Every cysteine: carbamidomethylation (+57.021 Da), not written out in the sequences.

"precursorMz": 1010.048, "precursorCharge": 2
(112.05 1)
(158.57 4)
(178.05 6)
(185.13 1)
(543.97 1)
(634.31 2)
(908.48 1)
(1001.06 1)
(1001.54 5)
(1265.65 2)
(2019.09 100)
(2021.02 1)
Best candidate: AIAEQLKYTGNKDAAAAVGK [0.60]
Fragment matches:
(112.05 1) n/a
(158.57 4) n/a
(178.05 6) n/a
(185.13 1) b2
(543.97 1) n/a
(634.31 2) n/a
(908.48 1) b18^2
(1001.06 1) parent-H2O^2
(1001.54 5) y11
(1265.65 2) y13
(2019.09 100) parent
(2021.02 1) n/a

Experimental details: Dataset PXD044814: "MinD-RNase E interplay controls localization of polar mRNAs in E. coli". The sample was obtained from Escherichia coli. The sample: strain: chi1488 (minicell-producing); material: minicells (cell poles); extract: anti-GFP pull-down of MS2-GFP-bound RNA, on-bead tryptic digest. The digest was prepared with trypsin. Instrument of acquisition: Q Exactive Plus. The peak lists were processed by MaxQuant, which moves fragments of known charge to their 1+ m/z.